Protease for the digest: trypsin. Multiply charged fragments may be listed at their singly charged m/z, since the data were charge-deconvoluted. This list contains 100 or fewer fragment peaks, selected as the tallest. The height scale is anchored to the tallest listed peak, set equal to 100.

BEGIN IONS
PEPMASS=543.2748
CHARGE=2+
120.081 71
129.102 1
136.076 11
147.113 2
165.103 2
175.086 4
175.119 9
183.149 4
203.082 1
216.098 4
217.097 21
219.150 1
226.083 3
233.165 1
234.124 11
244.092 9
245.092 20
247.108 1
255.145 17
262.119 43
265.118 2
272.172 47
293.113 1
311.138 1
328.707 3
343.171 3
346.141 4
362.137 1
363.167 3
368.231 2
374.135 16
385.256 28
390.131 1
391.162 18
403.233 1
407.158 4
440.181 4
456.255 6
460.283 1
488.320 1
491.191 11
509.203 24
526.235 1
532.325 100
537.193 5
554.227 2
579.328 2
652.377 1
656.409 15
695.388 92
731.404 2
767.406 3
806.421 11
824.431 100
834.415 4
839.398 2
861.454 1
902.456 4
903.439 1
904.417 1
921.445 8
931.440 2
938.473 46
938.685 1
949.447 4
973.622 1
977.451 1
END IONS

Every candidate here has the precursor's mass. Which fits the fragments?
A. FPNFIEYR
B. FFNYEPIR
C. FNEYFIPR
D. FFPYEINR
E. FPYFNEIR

Option C: FNEYFIPR. Counting the matched b and y ions gives 2 for A, 3 for B, 10 for C, 2 for D and 2 for E.

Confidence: 0.99
Assignments: 120.081: F immonium; 136.076: Y immonium; 175.119: y1; 216.098: internal-NE-CO; 226.083: internal-NE-H2O; 234.124: a2; 244.092: internal-NE; 245.092: b2-NH3; 255.145: y2-NH3; 262.119: b2; 265.118: internal-EY-CO; 272.172: y2; 293.113: internal-EY; 311.138: internal-YF; 363.167: a3; 368.231: y3-NH3; 374.135: b3-NH3; 385.256: y3; 391.162: b3; 407.158: internal-NEY; 440.181: internal-EYF; 532.325: y4; 537.193: b4-NH3; 554.227: b4; 695.388: y5; 806.421: y6-H2O; 824.431: y6; 921.445: y7-NH3; 938.473: y7